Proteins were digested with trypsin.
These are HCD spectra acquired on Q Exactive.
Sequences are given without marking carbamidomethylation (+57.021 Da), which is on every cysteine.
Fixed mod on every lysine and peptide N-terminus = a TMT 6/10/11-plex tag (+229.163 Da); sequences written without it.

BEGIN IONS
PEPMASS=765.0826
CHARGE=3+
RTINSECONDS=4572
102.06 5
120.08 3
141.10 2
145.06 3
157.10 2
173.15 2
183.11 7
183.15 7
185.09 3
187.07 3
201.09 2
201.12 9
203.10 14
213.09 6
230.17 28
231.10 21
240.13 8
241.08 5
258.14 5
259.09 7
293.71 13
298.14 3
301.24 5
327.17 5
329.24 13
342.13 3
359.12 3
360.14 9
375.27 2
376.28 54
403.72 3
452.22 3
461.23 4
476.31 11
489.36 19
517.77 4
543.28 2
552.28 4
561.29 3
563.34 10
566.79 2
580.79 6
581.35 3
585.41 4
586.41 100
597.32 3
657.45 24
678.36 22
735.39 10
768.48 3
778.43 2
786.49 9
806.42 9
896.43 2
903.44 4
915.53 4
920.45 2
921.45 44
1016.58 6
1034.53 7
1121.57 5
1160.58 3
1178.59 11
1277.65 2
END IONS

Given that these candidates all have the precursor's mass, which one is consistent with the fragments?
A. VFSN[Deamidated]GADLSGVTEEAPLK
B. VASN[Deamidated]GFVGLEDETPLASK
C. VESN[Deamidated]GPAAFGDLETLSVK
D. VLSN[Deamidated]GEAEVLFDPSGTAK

Answer: A, VFSN[Deamidated]GADLSGVTEEAPLK.

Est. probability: 99%
Labelled peaks:
376.28: y1+
489.36: y2+
586.41: y3+
293.71: y3++
657.45: y4+
786.49: y5+
915.53: y6+
1016.58: y7+
329.24: b1+
476.31: b2+
563.34: b3+
678.36: b4+
735.39: b5+
806.42: b6+
921.45: b7+
1034.53: b8+
1121.57: b9+
1178.59: b10+
1277.65: b11+
768.48: y5-H2O+
903.44: b7-H2O+
1160.58: b10-H2O+
301.24: a1+
778.43: a6+
145.06: internal SG
157.10: internal GV
183.11: internal LS-H2O
187.07: internal AD
201.09: internal EA
201.12: internal LS
203.10: internal TE-CO
213.09: internal TE-H2O
231.10: internal TE
240.13: internal LSG-H2O
241.08: internal EE-H2O
258.14: internal LSG
259.09: internal EE
298.14: internal EAP
342.13: internal TEE-H2O
359.12: internal N[Deamidated]GAD
360.14: internal TEE
102.06: immonium E
120.08: immonium F
230.17: intact tag